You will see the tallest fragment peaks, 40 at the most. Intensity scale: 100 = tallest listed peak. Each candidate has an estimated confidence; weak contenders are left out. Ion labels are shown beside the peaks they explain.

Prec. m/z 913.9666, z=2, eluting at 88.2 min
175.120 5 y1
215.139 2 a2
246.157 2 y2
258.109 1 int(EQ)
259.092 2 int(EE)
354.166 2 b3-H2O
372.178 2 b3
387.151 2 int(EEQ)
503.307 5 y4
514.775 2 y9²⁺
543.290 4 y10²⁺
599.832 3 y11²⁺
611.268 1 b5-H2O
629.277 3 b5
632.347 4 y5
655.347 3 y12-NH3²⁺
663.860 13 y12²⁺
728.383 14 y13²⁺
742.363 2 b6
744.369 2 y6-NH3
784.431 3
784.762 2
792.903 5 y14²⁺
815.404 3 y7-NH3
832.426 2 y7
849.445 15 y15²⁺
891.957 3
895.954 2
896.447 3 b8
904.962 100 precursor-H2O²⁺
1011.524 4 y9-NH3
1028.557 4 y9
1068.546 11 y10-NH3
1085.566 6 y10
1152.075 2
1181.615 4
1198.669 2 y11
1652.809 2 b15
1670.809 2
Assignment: ELEEQLGPVAEETRAR
Confidence: 99%
Backbone bonds with an ion: 13 of 15 | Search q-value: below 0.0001 | Neutral mass: 1825.919 Da | Residues the ladder does not order: A10-E11, T13-R14

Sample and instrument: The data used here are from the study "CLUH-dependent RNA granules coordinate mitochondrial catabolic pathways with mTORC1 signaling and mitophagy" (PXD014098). Taxonomy: Mus musculus. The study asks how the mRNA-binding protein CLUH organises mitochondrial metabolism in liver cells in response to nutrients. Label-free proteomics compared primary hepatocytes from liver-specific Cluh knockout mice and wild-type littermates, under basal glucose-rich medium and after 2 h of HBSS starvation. Sample conditions: material: primary hepatocytes; genotype: liver-specific Cluh knockout. Enzymatic digestion was performed using trypsin. MS instrument: Q Exactive | fragmentation: HCD.